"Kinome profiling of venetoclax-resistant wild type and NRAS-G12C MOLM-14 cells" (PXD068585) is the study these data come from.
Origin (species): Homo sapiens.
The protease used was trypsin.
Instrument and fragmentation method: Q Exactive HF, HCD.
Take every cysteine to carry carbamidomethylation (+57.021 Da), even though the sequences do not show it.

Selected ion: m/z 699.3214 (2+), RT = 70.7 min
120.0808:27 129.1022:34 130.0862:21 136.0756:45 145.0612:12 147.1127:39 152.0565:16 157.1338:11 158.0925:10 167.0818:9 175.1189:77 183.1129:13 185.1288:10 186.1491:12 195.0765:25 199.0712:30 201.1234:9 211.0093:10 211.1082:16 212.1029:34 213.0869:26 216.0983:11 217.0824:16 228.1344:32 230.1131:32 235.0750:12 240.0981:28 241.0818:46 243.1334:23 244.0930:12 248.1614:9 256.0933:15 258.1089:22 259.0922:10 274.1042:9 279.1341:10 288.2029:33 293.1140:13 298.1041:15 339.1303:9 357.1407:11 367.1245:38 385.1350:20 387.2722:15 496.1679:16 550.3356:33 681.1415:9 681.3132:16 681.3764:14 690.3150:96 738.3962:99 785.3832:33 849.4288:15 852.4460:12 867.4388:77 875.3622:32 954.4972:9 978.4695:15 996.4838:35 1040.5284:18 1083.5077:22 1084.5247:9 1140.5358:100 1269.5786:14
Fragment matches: y1+ +R 175.1189; y2+ +L 288.2029; y3+ +V 387.2722; y4+ +Y 550.3356; y5+ +M 681.3764; y6+ +G 738.3962; y7+ +E 867.4388; y8+ +E 996.4838; y9+ +S 1083.5077; y10+ +G 1140.5358; y11+ +E 1269.5786; b2+ +QE 258.1089; y1-NH3+ 158.0925; y7-H2O+ 849.4288; y8-H2O+ 978.4695; b2-H2O+ 240.0981; b2-NH3+ 241.0818; b3-NH3+ 298.1041; b4-NH3+ 385.1350; a2+ 230.1131; precursor-H2O++ 690.3150; GS internal 145.0612; SE-H2O internal 199.0712; SE internal 217.0824; EGS-H2O internal 256.0933; EE internal 259.0922; EGS internal 274.1042; Y immonium 136.0756
Match: QEGSEEGMYVLR (high, 99%)
Formula: C58H92N16O22S | Precursor error: -0.7 ppm | Intensity explained: 60% | Bonds covered: 11 of 11 | Protein: Tyrosine-protein kinase JAK1 (JAK1, P23458) | Protein's organism: Homo sapiens | Stretches of unproven order: none